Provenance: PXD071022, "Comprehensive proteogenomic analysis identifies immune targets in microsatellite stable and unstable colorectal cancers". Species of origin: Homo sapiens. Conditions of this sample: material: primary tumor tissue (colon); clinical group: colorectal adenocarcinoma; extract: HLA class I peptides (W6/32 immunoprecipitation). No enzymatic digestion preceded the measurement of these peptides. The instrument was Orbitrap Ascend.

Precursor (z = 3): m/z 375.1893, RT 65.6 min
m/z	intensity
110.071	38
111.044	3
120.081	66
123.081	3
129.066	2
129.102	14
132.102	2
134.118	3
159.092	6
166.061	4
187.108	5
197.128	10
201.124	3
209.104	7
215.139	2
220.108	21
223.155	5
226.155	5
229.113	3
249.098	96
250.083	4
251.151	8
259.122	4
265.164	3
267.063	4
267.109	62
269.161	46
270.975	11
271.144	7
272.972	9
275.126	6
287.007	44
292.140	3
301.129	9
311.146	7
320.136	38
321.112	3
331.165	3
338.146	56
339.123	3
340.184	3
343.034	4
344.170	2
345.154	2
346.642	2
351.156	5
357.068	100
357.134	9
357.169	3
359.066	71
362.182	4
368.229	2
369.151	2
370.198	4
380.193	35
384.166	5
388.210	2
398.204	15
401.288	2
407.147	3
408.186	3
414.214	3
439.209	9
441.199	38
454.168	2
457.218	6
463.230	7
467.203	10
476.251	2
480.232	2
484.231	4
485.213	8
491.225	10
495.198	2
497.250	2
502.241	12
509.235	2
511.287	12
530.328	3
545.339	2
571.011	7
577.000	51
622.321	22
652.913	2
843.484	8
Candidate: EHAFQLEHI (prob. 99%)
PTMs: none | Bond coverage: 7 of 8 | Taxon: Homo sapiens | Residues whose order the peaks leave open: E1-H2
Peaks accounted for:
| m/z | ion |
|---|---|
| 110.07 | imm. H |
| 120.08 | imm. F |
| 132.10 | y1 |
| 209.10 | internal HA |
| 249.10 | b2-H2O |
| 251.15 | y2-H2O |
| 267.11 | b2 |
| 269.16 | y2 |
| 320.14 | b3-H2O |
| 338.15 | b3 |
| 380.19 | y3-H2O |
| 398.20 | y3 |
| 457.22 | a4 |
| 467.20 | b4-H2O |
| 484.23 | internal HAFQ |
| 485.21 | b4 |
| 511.29 | y4 |
| 622.32 | y5-NH3 |